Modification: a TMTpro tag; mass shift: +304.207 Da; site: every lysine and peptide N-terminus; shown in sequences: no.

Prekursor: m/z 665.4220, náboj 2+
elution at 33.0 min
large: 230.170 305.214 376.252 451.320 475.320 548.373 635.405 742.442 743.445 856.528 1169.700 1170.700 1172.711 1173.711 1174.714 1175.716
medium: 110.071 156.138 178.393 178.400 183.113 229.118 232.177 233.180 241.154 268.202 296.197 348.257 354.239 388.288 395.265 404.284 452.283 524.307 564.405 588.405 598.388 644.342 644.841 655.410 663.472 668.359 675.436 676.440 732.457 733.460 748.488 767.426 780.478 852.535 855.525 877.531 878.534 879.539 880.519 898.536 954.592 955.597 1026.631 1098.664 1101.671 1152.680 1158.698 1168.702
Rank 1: AVLSGFK (99%)
Mass error: -1.4 ppm | Bond coverage: 6 of 6 | Species: Saccharomyces cerevisiae | Precursor neutral mass: 1328.829 Da
Explained peaks: 305.214 cleaved tag | 348.257 a(1) | 376.252 b(1) | 451.320 y(1) | 475.320 b(2) | 588.405 b(3) | 598.388 y(2) | 655.410 y(3) | 675.436 b(4) | 732.457 b(5) | 742.442 y(4) | 855.525 y(5) | 954.592 y(6)

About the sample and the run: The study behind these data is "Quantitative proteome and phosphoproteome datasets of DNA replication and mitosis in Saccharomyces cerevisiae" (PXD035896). The sample derives from Saccharomyces cerevisiae. Cells harvested by centrifugation, rinsed with 20% TCA, digested, TMT-labelled and multiplexed; proteome and phosphopeptide-enriched fractions analysed on Orbitrap Fusion Lumos and Orbitrap Eclipse. Enzymatic digestion was performed using trypsin. Peptide fragmentation: HCD.